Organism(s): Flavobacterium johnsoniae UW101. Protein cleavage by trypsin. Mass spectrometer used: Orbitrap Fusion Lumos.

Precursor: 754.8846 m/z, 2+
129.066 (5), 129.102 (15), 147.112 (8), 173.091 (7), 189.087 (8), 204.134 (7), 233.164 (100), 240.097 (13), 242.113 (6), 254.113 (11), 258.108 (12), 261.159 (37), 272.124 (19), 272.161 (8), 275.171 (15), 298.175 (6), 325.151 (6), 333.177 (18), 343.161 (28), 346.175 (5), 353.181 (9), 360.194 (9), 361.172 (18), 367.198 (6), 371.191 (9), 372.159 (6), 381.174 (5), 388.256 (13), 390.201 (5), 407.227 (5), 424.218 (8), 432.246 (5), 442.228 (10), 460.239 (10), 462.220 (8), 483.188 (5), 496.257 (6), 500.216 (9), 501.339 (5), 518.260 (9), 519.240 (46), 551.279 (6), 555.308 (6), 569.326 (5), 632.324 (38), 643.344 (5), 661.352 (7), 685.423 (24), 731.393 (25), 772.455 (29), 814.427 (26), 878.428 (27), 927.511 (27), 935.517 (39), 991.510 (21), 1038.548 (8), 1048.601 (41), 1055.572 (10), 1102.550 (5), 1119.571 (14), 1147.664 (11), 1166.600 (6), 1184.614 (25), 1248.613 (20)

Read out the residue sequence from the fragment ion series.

The precursor, m/z 754.8846 with charge state 2+, has neutral mass 1507.755 Da.

y-ion ladder, read starting at the C-terminus, from H2O plus a proton (19.018):
y1 147.112: +128.094 = K
y ion 333.177: +186.065 = a mass that would fit W, or A + D, or E + G
y ion 462.220: +129.043 = E
y ion 519.240: +57.020 = G
y ion 632.324: +113.084 = L/I
y ion 731.393: +99.069 = V
y ion 878.428: +147.035 = M(+15.99)
y ion 991.510: +113.082 = L/I
y ion 1119.571: +128.061 = Q
y ion 1248.613: +129.042 = E
Mass difference, last y ion to MH+: 260.15 = a mass that would fit F + L/I

b fragments, read from the N-terminus, starting with one proton (1.007):
b2 261.159: +260.152 = a mass that would fit F + L/I
b3 390.201: +129.042 = E
b4 518.260: +128.059 = Q

So far the sequence reads <gap 260.152>EQLM[Oxidation]VLGE<gap 186.065>K, with masses in place of the unread parts. Leu and Ile weigh the same, so both are written L.

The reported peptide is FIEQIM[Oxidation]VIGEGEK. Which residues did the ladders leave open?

FI accounts for the 260.152 gap (calc. 260.152).
GE accounts for the 186.065 gap (calc. 186.064).
Calculated mass 1507.759 Da; observed 1507.755 Da.

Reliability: 0.99
Ion assignments:
129.102,y1-H2O
147.112,y1
233.164,a2
240.097,internal EQ-H2O
258.108,internal EQ
261.159,b2
333.177,y3
353.181,internal IEQ-H2O
360.194,internal IM[Oxidation]V
371.191,internal IEQ
390.201,b3
462.220,y4
496.257,y9(2+)
518.260,b4
519.240,y5
551.279,y10-H2O(2+)
632.324,y6
731.393,y7
814.427,y8-CH4SO
878.428,y8
927.511,y9-CH4SO
991.510,y9
1055.572,y10-CH4SO
1102.550,y10-NH3
1119.571,y10
1184.614,y11-CH4SO
1248.613,y11
Looks chimeric with: TSTAVIYSPSLIAGK (2+, m/z 754.42): b2 189.087, y2 204.134, y3 275.171, b4 361.172, y4 388.256, b5 460.239, y5 501.339, y7 685.423, y8 772.455, y9 935.517, y10 1048.601, y11 1147.664